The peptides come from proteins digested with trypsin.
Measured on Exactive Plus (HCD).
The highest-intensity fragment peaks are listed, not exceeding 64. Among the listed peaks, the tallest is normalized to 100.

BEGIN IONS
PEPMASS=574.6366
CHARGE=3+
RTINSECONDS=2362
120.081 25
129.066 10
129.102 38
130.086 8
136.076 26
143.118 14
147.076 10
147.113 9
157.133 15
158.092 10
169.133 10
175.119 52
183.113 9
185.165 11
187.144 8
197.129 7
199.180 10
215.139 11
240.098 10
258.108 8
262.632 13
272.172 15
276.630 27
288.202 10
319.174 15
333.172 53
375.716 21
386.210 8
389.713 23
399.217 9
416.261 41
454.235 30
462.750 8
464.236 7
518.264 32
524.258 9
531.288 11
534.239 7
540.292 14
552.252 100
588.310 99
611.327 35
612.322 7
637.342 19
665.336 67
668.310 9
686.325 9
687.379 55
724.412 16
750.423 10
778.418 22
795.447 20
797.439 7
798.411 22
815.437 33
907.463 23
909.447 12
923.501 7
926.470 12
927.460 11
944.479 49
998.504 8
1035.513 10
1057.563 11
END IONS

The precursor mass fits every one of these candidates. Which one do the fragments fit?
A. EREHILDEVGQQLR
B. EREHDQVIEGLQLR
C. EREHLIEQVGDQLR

Pick C, EREHLIEQVGDQLR. Matched ions (b and y): 11 for A, 5 for B and 19 for C.

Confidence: 99%
Interpreted peaks: y1-NH3 = 158.092 | y1 = 175.119 | int(EQ-H2O) = 240.098 | int(EQ) = 258.108 | b4 2+ = 276.630 | y2 = 288.202 | b5 2+ = 333.172 | b6 2+ = 389.713 | y7-H2O 2+ = 399.217 | y3 = 416.261 | b7 2+ = 454.235 | b8 2+ = 518.264 | a4 = 524.258 | y4 = 531.288 | b4-H2O = 534.239 | b4 = 552.252 | y5 = 588.310 | a5 = 637.342 | b5 = 665.336 | y6 = 687.379 | a6 = 750.423 | b6 = 778.418 | y7-NH3 = 798.411 | y7 = 815.437 | b7 = 907.463 | y8-H2O = 926.470 | y8-NH3 = 927.460 | y8 = 944.479 | b8 = 1035.513 | y9 = 1057.563